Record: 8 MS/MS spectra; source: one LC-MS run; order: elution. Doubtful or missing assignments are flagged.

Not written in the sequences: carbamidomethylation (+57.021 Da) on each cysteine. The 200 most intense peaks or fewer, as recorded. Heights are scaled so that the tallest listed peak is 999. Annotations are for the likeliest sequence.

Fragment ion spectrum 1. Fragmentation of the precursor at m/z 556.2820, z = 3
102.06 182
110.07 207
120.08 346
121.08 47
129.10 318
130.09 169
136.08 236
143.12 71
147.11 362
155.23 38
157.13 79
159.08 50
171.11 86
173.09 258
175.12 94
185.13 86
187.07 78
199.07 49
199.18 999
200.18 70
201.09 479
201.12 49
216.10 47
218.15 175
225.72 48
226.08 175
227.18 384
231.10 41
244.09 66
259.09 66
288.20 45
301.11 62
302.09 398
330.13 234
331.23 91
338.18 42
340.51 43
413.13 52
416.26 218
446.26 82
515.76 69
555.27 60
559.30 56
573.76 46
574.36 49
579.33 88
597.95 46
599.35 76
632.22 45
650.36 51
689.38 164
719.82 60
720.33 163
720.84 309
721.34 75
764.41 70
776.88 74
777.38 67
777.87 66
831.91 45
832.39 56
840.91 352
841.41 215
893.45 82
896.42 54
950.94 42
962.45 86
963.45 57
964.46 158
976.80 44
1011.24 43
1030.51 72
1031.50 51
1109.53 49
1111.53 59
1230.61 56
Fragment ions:
- immonium E, 102.06
- immonium F, 120.08
- immonium F M+1, 121.08
- y1-H2O+, 129.10
- y1-NH3+, 130.09
- y1+, 147.11
- a2+, 199.18
- a2+ M+1, 200.18
- y2-NH3+, 201.12
- y2+, 218.15
- b2+, 227.18
- internal-AEE, 330.13
- y3+, 331.23
- y4+, 446.26
- y5+, 574.36
- y6+, 689.38
- y12++, 720.84
- y12++ M+1, 721.34
- y8+, 964.46
Top candidate: ILAEEFGW[+31.9898]DKDLAK, probable, 90%
PTMs: dioxidation on W8
Monoisotopic mass: 1665.8250 Da
Error: -0.5 ppm
Explained intensity: 44%

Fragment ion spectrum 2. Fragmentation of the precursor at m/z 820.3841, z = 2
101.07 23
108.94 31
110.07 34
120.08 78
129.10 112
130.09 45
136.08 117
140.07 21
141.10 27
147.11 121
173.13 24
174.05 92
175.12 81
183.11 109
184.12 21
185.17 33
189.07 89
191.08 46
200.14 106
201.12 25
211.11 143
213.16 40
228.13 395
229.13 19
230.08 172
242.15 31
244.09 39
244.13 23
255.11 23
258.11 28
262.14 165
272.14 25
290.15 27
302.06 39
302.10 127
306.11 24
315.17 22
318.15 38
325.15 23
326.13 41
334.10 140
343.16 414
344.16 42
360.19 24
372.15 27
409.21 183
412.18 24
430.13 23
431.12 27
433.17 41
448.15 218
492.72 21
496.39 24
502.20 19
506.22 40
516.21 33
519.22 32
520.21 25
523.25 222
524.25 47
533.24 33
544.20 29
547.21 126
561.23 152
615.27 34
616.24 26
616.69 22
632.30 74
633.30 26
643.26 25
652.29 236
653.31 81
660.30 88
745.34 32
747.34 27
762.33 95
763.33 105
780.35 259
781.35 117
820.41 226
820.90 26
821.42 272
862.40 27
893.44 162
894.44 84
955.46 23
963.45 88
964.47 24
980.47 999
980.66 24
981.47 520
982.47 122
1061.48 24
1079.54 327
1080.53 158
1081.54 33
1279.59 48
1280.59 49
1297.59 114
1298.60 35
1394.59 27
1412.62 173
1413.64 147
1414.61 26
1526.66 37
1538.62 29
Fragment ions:
- immonium Q, 101.07
- immonium F, 120.08
- y1-H2O+, 129.10
- y1-NH3+, 130.09
- y1+, 147.11
- internal-SL-CO, 173.13
- internal-SL-H2O, 183.11
- internal-SL-H2O M+1, 184.12
- a2+, 200.14
- internal-SL, 201.12
- b2-NH3+, 211.11
- b2+, 228.13
- internal-ND, 230.08
- internal-LQ, 242.15
- internal-EN, 244.09
- y2-H2O+, 244.13
- internal-QE, 258.11
- y2+, 262.14
- internal-W[+31.9898]V-CO, 290.15
- internal-DW[+31.9898]-CO, 306.11
- internal-W[+31.9898]V, 318.15
- b3-H2O+, 325.15
- b3-NH3+, 326.13
- internal-DW[+31.9898], 334.10
- b3+, 343.16
- b3+ M+1, 344.16
- internal-QEN, 372.15
- y3+, 409.21
- internal-DW[+31.9898]V, 433.17
- internal-NDW[+31.9898], 448.15
- y4-NH3+, 506.22
- internal-QENF, 519.22
- y4+, 523.25
- y4+ M+1, 524.25
- a4+, 533.24
- b4-NH3+, 544.20
- internal-NDW[+31.9898]V, 547.21
- b4+, 561.23
- a5+, 632.30
- a5+ M+1, 633.30
- y5+, 652.29
- b5+, 660.30
- y6+, 780.35
- y6+ M+1, 781.35
- y7+, 893.44
- y7+ M+1, 894.44
- y8-NH3+, 963.45
- y8+, 980.47
- y8+ M+1, 981.47
- y8+ M+2, 982.47
- y9+, 1079.54
- y10-H2O+, 1279.59
- y10-NH3+, 1280.59
- y11+, 1412.62
Top candidate: INDW[+31.9898]VSLQENFDK, probable, 90%
PTMs: dioxidation on W4
Monoisotopic mass: 1638.7526 Da
Error: +0.7 ppm
Explained intensity: 71%

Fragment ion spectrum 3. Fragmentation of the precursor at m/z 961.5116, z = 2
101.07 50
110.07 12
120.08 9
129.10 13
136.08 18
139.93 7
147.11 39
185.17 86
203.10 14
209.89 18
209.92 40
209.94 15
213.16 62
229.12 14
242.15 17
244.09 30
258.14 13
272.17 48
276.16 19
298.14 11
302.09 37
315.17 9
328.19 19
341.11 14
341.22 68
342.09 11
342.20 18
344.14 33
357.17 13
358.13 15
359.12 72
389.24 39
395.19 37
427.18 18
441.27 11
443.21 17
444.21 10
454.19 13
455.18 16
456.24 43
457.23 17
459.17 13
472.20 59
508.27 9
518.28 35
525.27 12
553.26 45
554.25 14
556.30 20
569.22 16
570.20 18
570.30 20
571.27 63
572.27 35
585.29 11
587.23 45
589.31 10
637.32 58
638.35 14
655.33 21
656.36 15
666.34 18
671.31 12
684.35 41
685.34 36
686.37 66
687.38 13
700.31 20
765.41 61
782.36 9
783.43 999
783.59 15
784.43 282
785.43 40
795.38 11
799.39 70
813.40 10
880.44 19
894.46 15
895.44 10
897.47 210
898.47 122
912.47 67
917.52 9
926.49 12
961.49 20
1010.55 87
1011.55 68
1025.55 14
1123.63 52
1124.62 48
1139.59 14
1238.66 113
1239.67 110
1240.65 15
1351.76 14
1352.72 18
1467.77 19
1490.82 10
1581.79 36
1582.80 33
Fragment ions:
- immonium Q, 101.07
- y1-H2O+, 129.10
- y1+, 147.11
- a2+, 185.17
- b2+, 213.16
- internal-DI, 229.12
- internal-LQ, 242.15
- internal-QN[+0.9840], 244.09
- y2-H2O+, 258.14
- y2+, 276.16
- internal-PAE, 298.14
- b3+, 341.22
- internal-IDL, 342.20
- internal-N[+0.9840]DI, 344.14
- internal-LQN[+0.9840], 357.17
- internal-QN[+0.9840]D, 359.12
- y3+, 389.24
- internal-PPAE, 395.19
- internal-AELE, 443.21
- internal-AELE M+1, 444.21
- b4+, 456.24
- internal-DIDL, 457.23
- internal-N[+0.9840]DID, 459.17
- internal-LQN[+0.9840]D, 472.20
- internal-PPAEL, 508.27
- y4+, 518.28
- b5-H2O+, 553.26
- b5-NH3+, 554.25
- b5+, 571.27
- y5+, 589.31
- internal-PPAELE, 637.32
- b6-H2O+, 666.34
- b6+, 684.35
- y6+, 686.37
- y6+ M+1, 687.38
- y7-H2O+, 765.41
- b7-NH3+, 782.36
- y7+, 783.43
- y7+ M+1, 784.43
- y7+ M+2, 785.43
- b7+, 799.39
- y8-NH3+, 880.44
- b8-H2O+, 894.46
- b8-NH3+, 895.44
- y8+, 897.47
- y8+ M+1, 898.47
- b8+, 912.47
- y9+, 1010.55
- y9+ M+1, 1011.55
- b9+, 1025.55
- y10+, 1123.63
- y10+ M+1, 1124.62
- b10+, 1139.59
- y11+, 1238.66
- y11+ M+1, 1239.67
- y12+, 1351.76
- y14+, 1581.79
- y14+ M+1, 1582.80
Top candidate: VLQN[+0.9840]DIDLLNPPAELEK, probable, 95%
PTMs: deamidation on N4
Monoisotopic mass: 1921.0044 Da
Error: +2.2 ppm
Explained intensity: 82%

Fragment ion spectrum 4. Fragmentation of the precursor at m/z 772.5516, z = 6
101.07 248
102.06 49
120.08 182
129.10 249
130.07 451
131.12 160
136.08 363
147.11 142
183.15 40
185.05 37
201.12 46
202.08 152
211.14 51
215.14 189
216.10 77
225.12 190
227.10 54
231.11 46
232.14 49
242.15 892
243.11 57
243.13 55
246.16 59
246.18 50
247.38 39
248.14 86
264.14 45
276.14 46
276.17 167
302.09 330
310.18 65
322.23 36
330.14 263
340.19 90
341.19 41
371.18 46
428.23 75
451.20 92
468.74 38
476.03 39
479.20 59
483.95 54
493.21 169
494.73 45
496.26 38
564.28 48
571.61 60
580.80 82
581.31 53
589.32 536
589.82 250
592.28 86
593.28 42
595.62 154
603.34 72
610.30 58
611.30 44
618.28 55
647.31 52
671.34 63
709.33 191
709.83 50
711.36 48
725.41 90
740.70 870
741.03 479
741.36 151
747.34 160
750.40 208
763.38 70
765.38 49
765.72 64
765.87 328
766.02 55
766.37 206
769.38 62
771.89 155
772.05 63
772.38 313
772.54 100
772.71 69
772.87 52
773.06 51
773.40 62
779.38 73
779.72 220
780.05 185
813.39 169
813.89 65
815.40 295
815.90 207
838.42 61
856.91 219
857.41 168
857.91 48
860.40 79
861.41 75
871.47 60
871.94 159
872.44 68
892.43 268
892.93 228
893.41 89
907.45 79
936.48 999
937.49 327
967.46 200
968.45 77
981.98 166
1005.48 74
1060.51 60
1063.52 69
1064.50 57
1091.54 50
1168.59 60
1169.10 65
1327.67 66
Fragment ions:
- immonium Q, 101.07
- a1+, 102.06
- immonium F, 120.08
- immonium Y, 136.08
- a2+, 215.14
- b2-H2O+, 225.12
- b2+, 243.13
- y2+, 276.17
- y14+++, 571.61
- y10++, 647.31
- y19+++, 709.33
- y11++, 711.36
- precursor-NH3^6, 769.38
- y21+++, 779.38
- y21+++ M+1, 779.72
- y21+++ M+2, 780.05
- y13++, 813.39
- y13++ M+1, 813.89
- y14++, 856.91
- y14++ M+1, 857.41
- y14++ M+2, 857.91
- y15++, 892.43
- y15++ M+1, 892.93
- y19++, 1063.52
- y21++, 1168.59
- y21++ M+1, 1169.10
Top candidate: EIQGHESDKFLSYFKPCIIPLEGGVASGFKKPEEEEFETR as its M+2 isotope, possible, 60%

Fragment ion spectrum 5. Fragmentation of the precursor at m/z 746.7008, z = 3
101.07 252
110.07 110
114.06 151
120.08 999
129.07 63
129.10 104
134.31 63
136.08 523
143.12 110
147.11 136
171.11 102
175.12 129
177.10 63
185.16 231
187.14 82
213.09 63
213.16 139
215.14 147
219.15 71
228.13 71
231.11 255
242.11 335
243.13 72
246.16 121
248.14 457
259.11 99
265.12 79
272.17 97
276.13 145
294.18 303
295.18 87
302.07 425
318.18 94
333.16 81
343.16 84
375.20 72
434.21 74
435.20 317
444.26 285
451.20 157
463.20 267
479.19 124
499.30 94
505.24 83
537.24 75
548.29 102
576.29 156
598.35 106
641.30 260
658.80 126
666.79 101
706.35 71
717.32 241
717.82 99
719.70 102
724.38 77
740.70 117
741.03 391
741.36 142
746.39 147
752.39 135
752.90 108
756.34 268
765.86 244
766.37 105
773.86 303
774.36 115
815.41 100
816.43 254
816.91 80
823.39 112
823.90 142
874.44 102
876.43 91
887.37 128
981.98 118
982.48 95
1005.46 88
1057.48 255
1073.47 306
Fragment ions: -
Top candidate: unidentified

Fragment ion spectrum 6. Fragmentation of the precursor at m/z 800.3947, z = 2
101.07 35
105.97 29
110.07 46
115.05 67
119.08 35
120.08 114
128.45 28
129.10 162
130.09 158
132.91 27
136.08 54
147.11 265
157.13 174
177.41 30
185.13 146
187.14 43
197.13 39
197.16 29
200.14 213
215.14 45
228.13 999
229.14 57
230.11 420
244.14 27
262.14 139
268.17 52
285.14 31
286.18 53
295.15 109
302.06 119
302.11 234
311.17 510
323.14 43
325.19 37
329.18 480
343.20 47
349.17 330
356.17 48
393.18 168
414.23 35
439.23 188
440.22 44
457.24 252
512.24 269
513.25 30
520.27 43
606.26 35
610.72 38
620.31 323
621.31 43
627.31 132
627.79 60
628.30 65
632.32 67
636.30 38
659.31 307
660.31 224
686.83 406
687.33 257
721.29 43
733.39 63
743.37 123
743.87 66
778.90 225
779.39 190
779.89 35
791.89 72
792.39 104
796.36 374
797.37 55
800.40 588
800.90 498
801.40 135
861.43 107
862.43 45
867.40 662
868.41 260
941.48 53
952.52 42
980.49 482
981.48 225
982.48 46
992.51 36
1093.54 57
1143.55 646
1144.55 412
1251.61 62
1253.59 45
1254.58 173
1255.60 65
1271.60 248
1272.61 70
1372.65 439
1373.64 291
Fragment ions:
- immonium Q, 101.07
- immonium H, 110.07
- b1+, 115.05
- immonium F, 120.08
- y1-H2O+, 129.10
- y1-NH3+, 130.09
- immonium Y, 136.08
- y1+, 147.11
- internal-IA-CO, 157.13
- internal-IA, 185.13
- internal-IT-CO, 187.14
- internal-IT-H2O, 197.13
- a2+, 200.14
- internal-IT, 215.14
- b2+, 228.13
- b2+ M+1, 229.14
- internal-TQ, 230.11
- y2+, 262.14
- internal-HF, 285.14
- b3-H2O+, 311.17
- internal-ITQ-H2O, 325.19
- b3+, 329.18
- internal-ITQ, 343.20
- y3+, 349.17
- internal-AHF, 356.17
- internal-TQY, 393.18
- b4-H2O+, 439.23
- b4-NH3+, 440.22
- b4+, 457.24
- y4+, 512.24
- y4+ M+1, 513.25
- b5+, 620.31
- b5+ M+1, 621.31
- y10-H2O++, 627.31
- y10-NH3++, 627.79
- y5+, 659.31
- y5+ M+1, 660.31
- y11++, 686.83
- y11++ M+1, 687.33
- b6+, 733.39
- y12++, 743.37
- y12++ M+1, 743.87
- precursor-NH3++, 791.89
- precursor-NH3++ M+1, 792.39
- y6+, 796.36
- y6+ M+1, 797.37
- precursor++, 800.40
- precursor++ M+1, 800.90
- precursor++ M+2, 801.40
- y7+, 867.40
- y7+ M+1, 868.41
- b8+, 941.48
- y8+, 980.49
- y8+ M+1, 981.48
- y8+ M+2, 982.48
- y9+, 1143.55
- y9+ M+1, 1144.55
- b10+, 1251.61
- y10-H2O+, 1253.59
- y10-NH3+, 1254.58
- y10+, 1271.60
- y11+, 1372.65
Top candidate: [+43.0058]-AITQYIAHFYSDK, probable, 90%
PTMs: carbamylation on the N-terminus
Monoisotopic mass: 1598.7729 Da
Error: +1.2 ppm
Explained intensity: 85%
Protein: Glutathione S-transferase F7 (GSTF7, Q9SRY5)
Residues: 70-82

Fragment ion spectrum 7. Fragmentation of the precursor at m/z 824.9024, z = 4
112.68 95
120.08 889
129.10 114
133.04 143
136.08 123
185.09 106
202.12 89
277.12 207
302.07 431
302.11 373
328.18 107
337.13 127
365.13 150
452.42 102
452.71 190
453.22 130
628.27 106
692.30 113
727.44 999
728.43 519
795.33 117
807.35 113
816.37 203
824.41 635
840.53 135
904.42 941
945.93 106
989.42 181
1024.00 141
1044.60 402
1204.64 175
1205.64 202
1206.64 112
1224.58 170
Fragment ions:
- immonium F, 120.08
- y1-H2O+, 129.10
- immonium C(cam), 133.04
- immonium Y, 136.08
- internal-FE, 277.12
- internal-CGF, 365.13
- b12-H2O++, 692.30
- y6+, 727.44
- y6+ M+1, 728.43
- b14-NH3++, 807.35
- precursor++++, 824.41
- y7+, 840.53
- b17++, 989.42
- y9+, 1044.60
- y10+, 1204.64
- y10+ M+1, 1205.64
- y10+ M+2, 1206.64
Top candidate: DDNHKPEM[+15.9949]ALAYTQFEALCGFIPLQELK as its M+2 isotope, possible, 55%

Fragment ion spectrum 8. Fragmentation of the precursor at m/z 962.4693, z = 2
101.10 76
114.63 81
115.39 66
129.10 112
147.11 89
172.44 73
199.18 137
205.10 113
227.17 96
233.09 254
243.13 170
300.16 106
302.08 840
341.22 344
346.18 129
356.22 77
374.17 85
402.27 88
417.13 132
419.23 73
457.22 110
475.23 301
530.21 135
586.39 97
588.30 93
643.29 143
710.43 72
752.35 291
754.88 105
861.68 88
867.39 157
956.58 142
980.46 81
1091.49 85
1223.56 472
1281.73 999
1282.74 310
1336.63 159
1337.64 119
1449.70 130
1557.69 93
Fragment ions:
- y1-H2O+, 129.10
- y1+, 147.11
- a2+, 205.10
- b2+, 233.09
- b3+, 346.18
- internal-MLE, 374.17
- y4+, 419.23
- b4-H2O+, 457.22
- b4+, 475.23
- b5+, 588.30
- y7+, 752.35
- y8+, 867.39
- y9+, 980.46
- y10-NH3+, 1091.49
- y11+, 1223.56
- y12+, 1336.63
- y12+ M+1, 1337.64
- y13+, 1449.70
Top candidate: TMLELLN[+0.9840]QLDGFEASNK, probable, 85% or TMLELLNQ[+0.9840]LDGFEASNK, unlikely, 10%
PTMs: deamidation on N7
Monoisotopic mass: 1922.9295 Da
Error: -2.9 ppm
Explained intensity: 39%

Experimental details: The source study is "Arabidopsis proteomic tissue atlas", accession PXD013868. Derived from Arabidopsis thaliana. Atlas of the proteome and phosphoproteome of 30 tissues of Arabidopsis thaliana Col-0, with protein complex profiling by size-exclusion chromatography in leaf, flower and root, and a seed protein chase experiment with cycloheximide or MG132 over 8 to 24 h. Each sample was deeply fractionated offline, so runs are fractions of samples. Sample details: strain: Columbia-0; genotype: wild type. Proteins were proteolysed with trypsin. Mass spectrometer Q Exactive HF, fragmentation HCD.